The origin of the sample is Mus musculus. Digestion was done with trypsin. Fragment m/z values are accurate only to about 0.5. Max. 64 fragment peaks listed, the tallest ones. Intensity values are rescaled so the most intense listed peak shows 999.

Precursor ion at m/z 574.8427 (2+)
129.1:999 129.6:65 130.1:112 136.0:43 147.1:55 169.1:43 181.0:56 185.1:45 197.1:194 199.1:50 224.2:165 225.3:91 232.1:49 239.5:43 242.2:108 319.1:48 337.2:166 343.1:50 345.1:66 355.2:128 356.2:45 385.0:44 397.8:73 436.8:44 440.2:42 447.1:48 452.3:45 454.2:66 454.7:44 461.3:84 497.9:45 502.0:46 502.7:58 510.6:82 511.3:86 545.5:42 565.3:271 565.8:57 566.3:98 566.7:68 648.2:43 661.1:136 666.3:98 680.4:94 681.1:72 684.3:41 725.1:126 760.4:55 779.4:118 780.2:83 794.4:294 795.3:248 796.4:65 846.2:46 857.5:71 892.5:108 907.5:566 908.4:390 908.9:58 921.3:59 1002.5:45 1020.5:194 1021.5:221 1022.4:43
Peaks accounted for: 147.1 (y1 +K), 565.3 (y4 +YVR), 680.4 (y5 +D), 794.4 (y6 +N), 397.8 (y6++), 907.5 (y7 +I), 454.2 (y7++), 1020.5 (y8 +L), 511.3 (y8++), 242.2 (b2 +KL), 355.2 (b3 +I), 129.1 (y1-H2O), 224.2 (b2-H2O), 337.2 (b3-H2O), 452.3 (b4-NH3), 565.8 (parent-H2O++), 136.0 (Imm-Y), 356.2 (b3 M+1), 908.4 (y7 M+1)
Leading candidate: KLINDYVRK
Reliability: firm, 99%
Formula: C52H89N15O14
Mass error: -0.4 ppm
Bond coverage: 6 of 8
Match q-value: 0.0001
Precursor neutral mass: 1147.671 Da
Residues whose order the peaks leave open: Y6-R8